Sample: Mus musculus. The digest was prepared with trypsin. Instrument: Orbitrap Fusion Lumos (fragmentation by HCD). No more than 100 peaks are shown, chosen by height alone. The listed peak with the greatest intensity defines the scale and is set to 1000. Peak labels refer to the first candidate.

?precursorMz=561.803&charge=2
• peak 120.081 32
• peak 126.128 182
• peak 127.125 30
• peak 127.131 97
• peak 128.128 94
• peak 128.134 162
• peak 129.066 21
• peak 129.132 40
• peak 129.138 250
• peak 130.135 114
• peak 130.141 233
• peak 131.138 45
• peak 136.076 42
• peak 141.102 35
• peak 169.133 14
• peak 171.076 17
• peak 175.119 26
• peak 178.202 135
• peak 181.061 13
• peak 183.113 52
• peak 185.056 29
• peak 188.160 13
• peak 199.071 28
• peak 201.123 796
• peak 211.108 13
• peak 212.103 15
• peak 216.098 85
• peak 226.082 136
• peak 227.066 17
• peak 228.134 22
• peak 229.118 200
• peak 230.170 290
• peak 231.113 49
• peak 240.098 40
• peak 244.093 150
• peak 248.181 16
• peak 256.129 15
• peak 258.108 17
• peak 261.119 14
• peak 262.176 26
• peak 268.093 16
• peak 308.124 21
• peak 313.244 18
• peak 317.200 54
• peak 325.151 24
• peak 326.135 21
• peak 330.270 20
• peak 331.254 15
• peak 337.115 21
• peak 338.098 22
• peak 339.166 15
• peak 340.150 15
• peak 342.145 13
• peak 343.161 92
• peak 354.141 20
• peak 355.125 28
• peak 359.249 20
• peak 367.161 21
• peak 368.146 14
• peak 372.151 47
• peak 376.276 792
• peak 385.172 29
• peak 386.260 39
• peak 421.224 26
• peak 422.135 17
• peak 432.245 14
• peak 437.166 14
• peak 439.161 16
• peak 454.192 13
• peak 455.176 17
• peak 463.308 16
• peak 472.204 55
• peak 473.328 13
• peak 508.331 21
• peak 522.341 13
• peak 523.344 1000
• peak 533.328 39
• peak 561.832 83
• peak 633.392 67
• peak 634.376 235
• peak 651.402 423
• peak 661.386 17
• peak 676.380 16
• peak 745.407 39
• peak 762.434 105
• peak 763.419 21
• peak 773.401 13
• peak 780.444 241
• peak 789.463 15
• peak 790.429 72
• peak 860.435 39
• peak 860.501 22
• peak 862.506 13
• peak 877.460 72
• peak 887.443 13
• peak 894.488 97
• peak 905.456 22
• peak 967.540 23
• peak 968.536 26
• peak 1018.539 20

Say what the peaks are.
376.28 is y1 +K(+229.16); 523.34 is y2 +F; 651.40 is y3 +Q; 780.44 is y4 +E; 894.49 is y5 +N; 229.12 is b2 +DL; 343.16 is b3 +N; 472.20 is b4 +E; 359.25 is y1-NH3; 633.39 is y3-H2O; 634.38 is y3-NH3; 762.43 is y4-H2O; 763.42 is y4-NH3; 877.46 is y5-NH3; 211.11 is b2-H2O; 325.15 is b3-H2O; 326.14 is b3-NH3; 454.19 is b4-H2O; 455.18 is b4-NH3; 201.12 is a2; 216.10 is internal NE-CO; 226.08 is internal NE-H2O; 228.13 is internal LN; 240.10 is internal EQ-H2O; 244.09 is internal NE; 258.11 is internal EQ; 354.14 is internal NEQ-H2O; 372.15 is internal NEQ; 120.08 is immonium F; 230.17 is whole tag; 126.13 is tag reporter; 127.13 is tag reporter; 127.13 is tag reporter; 128.13 is tag reporter; 128.13 is tag reporter; 129.13 is tag reporter; 129.14 is tag reporter; 130.14 is tag reporter; 130.14 is tag reporter; 131.14 is tag reporter

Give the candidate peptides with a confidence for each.
DLNEQFK(+229.16) (98%)

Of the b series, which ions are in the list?
b2, b3 and b4.